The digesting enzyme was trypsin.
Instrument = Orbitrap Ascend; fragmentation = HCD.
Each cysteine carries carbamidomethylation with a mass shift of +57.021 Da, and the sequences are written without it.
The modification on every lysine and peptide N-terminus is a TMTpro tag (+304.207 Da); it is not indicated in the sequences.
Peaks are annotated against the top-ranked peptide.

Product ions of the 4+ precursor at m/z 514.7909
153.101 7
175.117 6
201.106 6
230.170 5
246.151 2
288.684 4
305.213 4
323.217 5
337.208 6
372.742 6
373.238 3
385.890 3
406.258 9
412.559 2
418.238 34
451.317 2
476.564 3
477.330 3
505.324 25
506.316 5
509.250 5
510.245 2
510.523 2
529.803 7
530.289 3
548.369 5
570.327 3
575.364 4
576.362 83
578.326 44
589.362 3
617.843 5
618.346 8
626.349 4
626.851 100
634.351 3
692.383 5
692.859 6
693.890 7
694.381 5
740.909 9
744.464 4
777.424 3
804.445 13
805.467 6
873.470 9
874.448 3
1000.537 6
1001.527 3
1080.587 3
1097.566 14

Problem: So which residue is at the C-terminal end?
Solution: Arginine (R)

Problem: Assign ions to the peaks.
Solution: {"175.12": "y1+", "305.21": "intact tag", "372.74": "y3++", "385.89": "y7+++", "406.26": "b1+", "418.24": "y8+++", "477.33": "a2+", "505.32": "b2+", "529.80": "y6++", "548.37": "a3+", "576.36": "b3+", "578.33": "y7++", "617.84": "y8-H2O++", "618.35": "y8-NH3++", "626.85": "y8++", "692.38": "y9++", "740.91": "y10++", "744.46": "y3+", "804.45": "b5+"}

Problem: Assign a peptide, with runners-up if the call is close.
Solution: TVAPMPPAQDHKR (0.99)

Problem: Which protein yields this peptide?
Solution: Trifunctional purine biosynthetic protein adenosine-3 (GART, P22102, Homo sapiens), residues 208 to 220 (other genes whose proteins hold it: 1).

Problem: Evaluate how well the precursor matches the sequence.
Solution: Against the calculated m/z of 514.7959, the error is -9.7 ppm.

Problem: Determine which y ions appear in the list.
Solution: y1, y3, y6, y7, y8, y9 and y10.

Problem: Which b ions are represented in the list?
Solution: b1, b2, b3 and b5.